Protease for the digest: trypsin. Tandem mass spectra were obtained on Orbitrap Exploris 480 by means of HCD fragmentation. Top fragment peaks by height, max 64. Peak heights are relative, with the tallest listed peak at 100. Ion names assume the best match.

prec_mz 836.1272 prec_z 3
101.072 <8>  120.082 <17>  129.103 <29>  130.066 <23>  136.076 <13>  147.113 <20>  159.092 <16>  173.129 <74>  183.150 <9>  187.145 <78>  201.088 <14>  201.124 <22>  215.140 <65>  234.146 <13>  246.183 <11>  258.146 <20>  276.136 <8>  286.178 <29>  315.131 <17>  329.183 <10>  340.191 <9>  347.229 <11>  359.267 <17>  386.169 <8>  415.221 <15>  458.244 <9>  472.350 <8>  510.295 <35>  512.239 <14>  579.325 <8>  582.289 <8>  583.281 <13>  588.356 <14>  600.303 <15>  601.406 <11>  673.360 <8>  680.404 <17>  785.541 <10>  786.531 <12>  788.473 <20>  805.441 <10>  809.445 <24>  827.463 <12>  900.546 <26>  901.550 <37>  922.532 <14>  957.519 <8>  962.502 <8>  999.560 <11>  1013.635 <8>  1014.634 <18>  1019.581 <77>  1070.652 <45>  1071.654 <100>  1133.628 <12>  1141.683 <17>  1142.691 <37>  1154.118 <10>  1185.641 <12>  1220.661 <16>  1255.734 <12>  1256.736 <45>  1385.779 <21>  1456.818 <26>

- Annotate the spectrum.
  147.113 y1, 234.146 y2, 347.229 y3, 680.404 y6, 809.445 y7, 922.532 y8, 1019.581 y9, 510.295 y9++, 1133.628 y10, 1220.661 y11, 201.124 b2, 258.146 b3, 329.183 b4, 788.473 b8, 999.560 b11, 1185.641 b12, 129.103 y1-H2O, 215.140 y4-NH3++, 458.244 b5-H2O, 173.129 a2, 276.136 GAF internal, 340.191 PLE internal, 673.360 PLESFV internal, 120.082 Imm-F, 159.092 Imm-W

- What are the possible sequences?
  SIGAFLKAPGGWTSNPLESFVLSK, probability 90%
Probably mixed in: TLAENAGLDAIEILVK/2 at m/z 835.48, with 246.183 y2, 286.178 b3, 359.267 y3, 415.221 b4, 472.350 y4, 600.303 b6, 900.546 y8, 1013.635 y9, 1070.652 y10, 1141.683 y11, 1255.734 y12